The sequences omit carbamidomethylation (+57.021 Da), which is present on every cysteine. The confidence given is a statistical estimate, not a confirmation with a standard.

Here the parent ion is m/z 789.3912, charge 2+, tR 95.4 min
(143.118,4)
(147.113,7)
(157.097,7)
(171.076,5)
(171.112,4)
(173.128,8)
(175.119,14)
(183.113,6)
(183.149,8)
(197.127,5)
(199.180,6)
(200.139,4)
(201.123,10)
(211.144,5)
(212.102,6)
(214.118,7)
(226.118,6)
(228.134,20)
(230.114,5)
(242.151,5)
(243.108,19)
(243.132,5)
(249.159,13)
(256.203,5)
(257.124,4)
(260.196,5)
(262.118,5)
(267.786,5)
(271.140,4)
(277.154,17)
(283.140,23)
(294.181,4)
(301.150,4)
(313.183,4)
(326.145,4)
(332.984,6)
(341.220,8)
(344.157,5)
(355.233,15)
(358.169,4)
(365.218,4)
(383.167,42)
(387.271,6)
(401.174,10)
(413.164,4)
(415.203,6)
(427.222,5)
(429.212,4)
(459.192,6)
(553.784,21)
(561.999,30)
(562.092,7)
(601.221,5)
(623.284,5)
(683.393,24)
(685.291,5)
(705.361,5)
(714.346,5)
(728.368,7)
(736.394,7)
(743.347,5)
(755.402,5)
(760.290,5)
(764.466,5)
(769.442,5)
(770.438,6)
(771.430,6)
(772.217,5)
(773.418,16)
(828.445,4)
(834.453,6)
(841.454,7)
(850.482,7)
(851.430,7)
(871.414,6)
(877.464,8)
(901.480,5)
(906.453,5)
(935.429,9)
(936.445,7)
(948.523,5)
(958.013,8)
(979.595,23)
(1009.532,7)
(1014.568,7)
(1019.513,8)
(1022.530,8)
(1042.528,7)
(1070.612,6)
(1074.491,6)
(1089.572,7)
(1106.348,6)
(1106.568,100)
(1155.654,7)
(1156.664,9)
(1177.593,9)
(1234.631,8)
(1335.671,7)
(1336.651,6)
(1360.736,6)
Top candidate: (+43.01)-AQTGAPCLSFDIVR
Confidence in the match: 99%
Next best: -
Modifications: carbamylation on the N-terminus | Chemical formula: C67H108N20O22S | Calculated mass: 1576.7668 Da | Precursor error: +0.7 ppm | Intensity explained: 31% | Bond coverage: 8 of 13 | Protein match: Glutamate-rich WD repeat-containing protein 1 (GRWD1, Q9BQ67) | Organism: Homo sapiens | Precursor neutral mass: 1576.768 Da | Order not shown by the fragments: A1-Q2, C7-L8, S9-D11, I12-V13
Ion assignments: y1 at 175.119, y3 at 387.271, y6 at 736.394, y8 at 1009.532, y9 at 1106.568, y9++ at 553.784, y10 at 1177.593, y11 at 1234.631, y12 at 1335.671, b2 at 243.108, b3 at 344.157, b4 at 401.174, b3-H2O at 326.145, b4-H2O at 383.167, internal-TGA-H2O at 212.102, internal-GAP at 226.118, internal-TGA at 230.114, internal-QTGA at 358.169

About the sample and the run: Material from Homo sapiens was analysed. Sample details: strain: NB4; material: cells; medium: RPMI-1640; method: label-free nanoLC-MS/MS, Q Exactive, Top10 HCD. Protein cleavage by trypsin. Frag. method: HCD.